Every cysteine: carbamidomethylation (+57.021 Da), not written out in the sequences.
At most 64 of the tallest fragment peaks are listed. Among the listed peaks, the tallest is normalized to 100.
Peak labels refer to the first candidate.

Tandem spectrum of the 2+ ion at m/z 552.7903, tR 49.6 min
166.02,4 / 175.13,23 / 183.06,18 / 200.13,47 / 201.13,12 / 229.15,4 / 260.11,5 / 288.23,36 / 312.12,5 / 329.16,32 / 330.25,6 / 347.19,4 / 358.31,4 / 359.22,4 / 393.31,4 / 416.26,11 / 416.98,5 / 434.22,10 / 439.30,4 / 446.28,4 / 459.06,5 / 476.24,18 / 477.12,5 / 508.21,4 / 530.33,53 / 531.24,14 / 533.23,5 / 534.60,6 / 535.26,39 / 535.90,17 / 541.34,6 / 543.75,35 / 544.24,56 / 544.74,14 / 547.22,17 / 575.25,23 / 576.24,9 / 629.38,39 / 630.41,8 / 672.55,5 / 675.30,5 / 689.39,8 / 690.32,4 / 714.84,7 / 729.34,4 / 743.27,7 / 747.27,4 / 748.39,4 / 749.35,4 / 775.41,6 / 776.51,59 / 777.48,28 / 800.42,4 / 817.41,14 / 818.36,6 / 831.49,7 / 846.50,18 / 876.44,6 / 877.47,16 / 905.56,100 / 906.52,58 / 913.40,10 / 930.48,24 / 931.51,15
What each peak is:
175.13: y1
183.06: b2-NH3
200.13: b2
288.23: y2
312.12: b3-NH3
329.16: b3
416.26: y3
476.24: b4
477.12: b4 isotope
530.33: y4
531.24: y4 isotope
544.24: p-H2O 2+
575.25: b5
576.24: b5 isotope
629.38: y5
630.41: y5 isotope
689.39: b6
690.32: b6 isotope
776.51: y6
777.48: y6 isotope
800.42: b7-NH3
817.41: b7
818.36: b7 isotope
905.56: y7
906.52: y7 isotope
913.40: b8-NH3
930.48: b8
931.51: b8 isotope
Putative peptide: AQEFVNQIR (0.99)
PTMs: none | Mass error: -5.7 ppm | Explained intensity: 70% | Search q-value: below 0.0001 | Taxon: Prymnesium parvum | Residues whose order the peaks leave open: A1-Q2

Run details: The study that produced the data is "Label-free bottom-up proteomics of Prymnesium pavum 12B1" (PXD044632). Taxonomy: Prymnesium parvum. Sample details: strain: 12B1; material: lyophilized cell pellet; extract: tryptic peptides (urea/SDS lysate). Proteolytic enzyme: trypsin. Setup: Orbitrap Fusion, CID. Fragment tolerance: 0.5 m/z.